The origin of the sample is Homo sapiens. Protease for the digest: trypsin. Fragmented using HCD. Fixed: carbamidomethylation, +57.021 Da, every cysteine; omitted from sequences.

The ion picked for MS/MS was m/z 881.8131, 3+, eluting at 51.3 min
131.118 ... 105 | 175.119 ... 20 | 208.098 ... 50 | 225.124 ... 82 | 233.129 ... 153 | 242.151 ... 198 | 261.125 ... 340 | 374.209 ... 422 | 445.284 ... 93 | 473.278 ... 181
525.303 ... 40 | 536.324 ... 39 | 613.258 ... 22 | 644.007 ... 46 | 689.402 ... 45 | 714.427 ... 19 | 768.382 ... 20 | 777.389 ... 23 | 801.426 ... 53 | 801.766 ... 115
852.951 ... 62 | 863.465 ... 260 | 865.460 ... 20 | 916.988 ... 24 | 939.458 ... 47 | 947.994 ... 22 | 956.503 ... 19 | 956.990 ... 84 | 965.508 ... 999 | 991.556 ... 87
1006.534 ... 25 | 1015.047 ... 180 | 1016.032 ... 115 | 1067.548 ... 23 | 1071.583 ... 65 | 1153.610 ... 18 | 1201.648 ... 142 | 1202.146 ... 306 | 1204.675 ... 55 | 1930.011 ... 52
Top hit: LQPYIVPQNSGEINVKPTEFITR, 99%
Modifications: none; Chemical formula: C120H191N31O36; Calculated mass: 2642.4068 Da; Precursor mass error: +4.0 ppm; Backbone bonds with an ion: 11 of 22; From protein: Basic helix-loop-helix ARNT-like protein 2 (BMAL2, Q8WYA1); Location: 352-374
Annotation:
175.119,y1
225.124,b2-NH3
233.129,internal-PY-CO
242.151,b2
261.125,internal-PY
374.209,internal-PYI
473.278,internal-PYIV
536.324,y4
613.258,internal-PQNSGE
714.427,b6
801.426,y21(3+)
801.766,y21(3+) 13C
852.951,y15(2+)
863.465,y7
916.988,y16(2+)
956.503,y17-H2O(2+)
956.990,y17-NH3(2+)
965.508,y17(2+)
991.556,y8
1006.534,y18-NH3(2+)
1015.047,y18(2+)
1071.583,y19(2+)
1201.648,y21(2+)
1202.146,y21(2+) 13C
1204.675,y10
1930.011,y17